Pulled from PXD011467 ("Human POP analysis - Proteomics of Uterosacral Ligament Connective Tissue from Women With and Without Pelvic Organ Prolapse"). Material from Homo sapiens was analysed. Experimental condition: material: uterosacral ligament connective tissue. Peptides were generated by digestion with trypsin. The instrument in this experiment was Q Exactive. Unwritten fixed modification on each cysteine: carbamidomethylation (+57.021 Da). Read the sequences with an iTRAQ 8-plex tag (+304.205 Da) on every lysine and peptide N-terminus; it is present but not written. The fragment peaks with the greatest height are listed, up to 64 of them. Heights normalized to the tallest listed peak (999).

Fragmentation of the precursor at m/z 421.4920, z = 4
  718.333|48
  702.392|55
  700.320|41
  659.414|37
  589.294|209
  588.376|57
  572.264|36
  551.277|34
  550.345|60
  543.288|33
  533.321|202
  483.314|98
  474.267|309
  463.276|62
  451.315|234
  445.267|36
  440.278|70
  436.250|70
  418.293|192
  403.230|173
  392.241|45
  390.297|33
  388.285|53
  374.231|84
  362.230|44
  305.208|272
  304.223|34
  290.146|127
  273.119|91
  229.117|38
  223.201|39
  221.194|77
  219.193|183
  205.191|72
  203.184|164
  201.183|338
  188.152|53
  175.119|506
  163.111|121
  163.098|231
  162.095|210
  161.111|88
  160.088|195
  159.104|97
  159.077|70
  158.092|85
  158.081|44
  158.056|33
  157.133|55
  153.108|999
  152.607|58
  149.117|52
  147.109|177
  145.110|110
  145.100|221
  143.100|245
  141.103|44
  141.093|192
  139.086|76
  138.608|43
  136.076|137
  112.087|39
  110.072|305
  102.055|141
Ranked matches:
  LDKEN[Deamidated]AIDR (0.50)
  LDKEN[Deamidated]ALDR (0.50)
Observed mass: 1681.939 Da
Assigned peaks under the best match:
mz,ion
102.055,immonium E
112.087,immonium R-17
158.092,y_1-17
175.119,y_1
273.119,y_2-17
290.146,y_2
390.297,a_1
403.230,y_3
418.293,b_1
474.267,y_4
483.314,b_3^2+
533.321,b_2
572.264,y_5-17
589.294,y_5
700.320,y_6-18
718.333,y_6